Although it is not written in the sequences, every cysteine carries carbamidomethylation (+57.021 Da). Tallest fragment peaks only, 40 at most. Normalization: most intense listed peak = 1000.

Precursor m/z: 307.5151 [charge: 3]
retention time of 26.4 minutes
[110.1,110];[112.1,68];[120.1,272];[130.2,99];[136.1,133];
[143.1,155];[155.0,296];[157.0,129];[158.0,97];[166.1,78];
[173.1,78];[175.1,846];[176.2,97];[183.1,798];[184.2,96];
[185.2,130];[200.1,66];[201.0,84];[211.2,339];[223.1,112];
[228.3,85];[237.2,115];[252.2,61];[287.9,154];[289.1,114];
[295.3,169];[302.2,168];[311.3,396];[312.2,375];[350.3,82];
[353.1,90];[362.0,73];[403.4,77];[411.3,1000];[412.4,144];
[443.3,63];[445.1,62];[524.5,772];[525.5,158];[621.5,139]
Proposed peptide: EAVPLVHR [firm]
Mass error: -0.5 ppm; Observed mass: 919.523 Da; Order taken from the database: E1-A2, V6-H7
Matched peaks:
110.1,imm(H)
173.1,a2
175.1,y1
183.1,b2-H2O
201.0,b2
295.3,y2-NH3
311.3,y5^2+
411.3,y3
412.4,y3 13C
524.5,y4
525.5,y4 13C
621.5,y5

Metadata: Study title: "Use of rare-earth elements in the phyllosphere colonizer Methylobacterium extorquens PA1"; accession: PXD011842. The material is from Methylorubrum extorquens PA1. Digestion was done with trypsin. Instrument and fragmentation method: Orbitrap Fusion, HCD. Fragment tolerance: 0.5 m/z.